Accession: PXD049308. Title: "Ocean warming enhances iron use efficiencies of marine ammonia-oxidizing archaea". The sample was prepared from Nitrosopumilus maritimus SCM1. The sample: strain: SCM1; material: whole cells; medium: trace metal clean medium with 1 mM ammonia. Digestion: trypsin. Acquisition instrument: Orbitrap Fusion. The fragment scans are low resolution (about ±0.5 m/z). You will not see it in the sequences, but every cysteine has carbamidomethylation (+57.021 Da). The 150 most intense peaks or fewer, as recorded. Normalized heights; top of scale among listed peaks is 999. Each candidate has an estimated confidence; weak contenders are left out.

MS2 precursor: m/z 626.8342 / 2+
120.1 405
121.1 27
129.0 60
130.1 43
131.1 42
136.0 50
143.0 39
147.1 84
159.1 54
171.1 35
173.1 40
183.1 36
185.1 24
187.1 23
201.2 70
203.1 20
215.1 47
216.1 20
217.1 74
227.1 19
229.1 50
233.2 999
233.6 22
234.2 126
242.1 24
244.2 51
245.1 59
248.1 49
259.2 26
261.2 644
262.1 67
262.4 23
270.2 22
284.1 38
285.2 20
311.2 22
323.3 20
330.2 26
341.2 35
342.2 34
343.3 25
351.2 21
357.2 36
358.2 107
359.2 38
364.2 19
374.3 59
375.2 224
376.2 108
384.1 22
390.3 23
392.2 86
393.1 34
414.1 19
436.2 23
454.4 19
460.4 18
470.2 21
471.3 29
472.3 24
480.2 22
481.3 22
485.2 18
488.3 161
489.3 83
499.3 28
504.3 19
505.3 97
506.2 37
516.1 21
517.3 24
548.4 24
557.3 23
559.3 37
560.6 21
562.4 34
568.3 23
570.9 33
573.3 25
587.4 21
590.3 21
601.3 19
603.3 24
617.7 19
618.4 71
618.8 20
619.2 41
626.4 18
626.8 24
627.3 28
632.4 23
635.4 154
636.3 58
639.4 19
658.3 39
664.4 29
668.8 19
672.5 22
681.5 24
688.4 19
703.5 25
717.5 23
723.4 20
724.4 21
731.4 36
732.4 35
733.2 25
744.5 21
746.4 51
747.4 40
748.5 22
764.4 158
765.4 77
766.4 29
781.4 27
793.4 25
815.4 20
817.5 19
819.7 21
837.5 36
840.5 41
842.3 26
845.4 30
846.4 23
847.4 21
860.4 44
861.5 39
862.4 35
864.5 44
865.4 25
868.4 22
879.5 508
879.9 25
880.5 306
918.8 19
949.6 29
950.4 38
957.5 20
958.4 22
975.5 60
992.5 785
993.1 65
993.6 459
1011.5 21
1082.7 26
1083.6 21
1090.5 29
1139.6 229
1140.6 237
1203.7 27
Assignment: IFLDEFLNNK (prob. 99%)
Monoisotopic mass: 1251.6499 Da; Precursor mass error: +3.1 ppm; Cleavages seen: 8 of 9; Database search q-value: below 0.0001; Protein match: Thymidylate synthase complementing protein ThyX (Nmar_0698, A9A4A5); Residues: 58-67; Protein's organism: Nitrosopumilus maritimus
Peak annotations: [(147.1, "y1"), (375.2, "y3"), (488.3, "y4"), (635.4, "y5"), (764.4, "y6"), (879.5, "y7"), (992.5, "y8"), (1139.6, "y9"), (374.3, "b3"), (489.3, "b4"), (358.2, "y3-NH3"), (746.4, "y6-H2O"), (233.2, "a2"), (261.2, "y2 or b2"), (120.1, "imm(F)"), (359.2, "y3-NH3 iso1"), (636.3, "y5 iso1")]